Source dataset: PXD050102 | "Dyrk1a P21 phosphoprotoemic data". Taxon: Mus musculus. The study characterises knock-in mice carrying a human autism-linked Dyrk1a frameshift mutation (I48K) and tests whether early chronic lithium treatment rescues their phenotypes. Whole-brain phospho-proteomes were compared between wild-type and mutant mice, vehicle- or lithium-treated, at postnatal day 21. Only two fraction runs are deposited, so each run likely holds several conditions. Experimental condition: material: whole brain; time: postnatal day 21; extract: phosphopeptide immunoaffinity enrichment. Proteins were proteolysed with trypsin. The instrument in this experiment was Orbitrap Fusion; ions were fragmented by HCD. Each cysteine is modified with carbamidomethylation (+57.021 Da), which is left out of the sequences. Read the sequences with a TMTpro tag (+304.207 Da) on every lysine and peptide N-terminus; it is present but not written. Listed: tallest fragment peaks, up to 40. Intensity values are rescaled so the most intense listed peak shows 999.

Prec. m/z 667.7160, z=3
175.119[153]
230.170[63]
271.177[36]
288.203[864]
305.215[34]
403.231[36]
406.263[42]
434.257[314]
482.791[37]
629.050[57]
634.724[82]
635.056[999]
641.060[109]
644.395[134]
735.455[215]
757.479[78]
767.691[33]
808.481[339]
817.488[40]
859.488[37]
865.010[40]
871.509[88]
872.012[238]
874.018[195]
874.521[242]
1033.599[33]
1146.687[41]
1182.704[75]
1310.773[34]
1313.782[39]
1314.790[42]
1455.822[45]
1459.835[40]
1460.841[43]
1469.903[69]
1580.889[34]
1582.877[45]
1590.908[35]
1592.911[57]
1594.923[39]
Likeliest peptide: EPLILS[+79.9663]KEDIR (prob. 50%); or EPLIIS[+79.9663]KEDIR (prob. 50%)
Leucine and isoleucine cannot be told apart here.
What each peak is (best match): 175.119 -> y1, 271.177 -> y2-17, 288.203 -> y2, 305.215 -> cleaved tag, 403.231 -> y3, 406.263 -> a1, 434.257 -> b1, 482.791 -> y5^2, 635.056 -> prec-98^3, 644.395 -> b3, 735.455 -> y10-98^2, 757.479 -> b4, 808.481 -> b9-98^2, 1033.599 -> y6-98, 1146.687 -> y7-98, 1469.903 -> y10-98, 1580.889 -> b8-18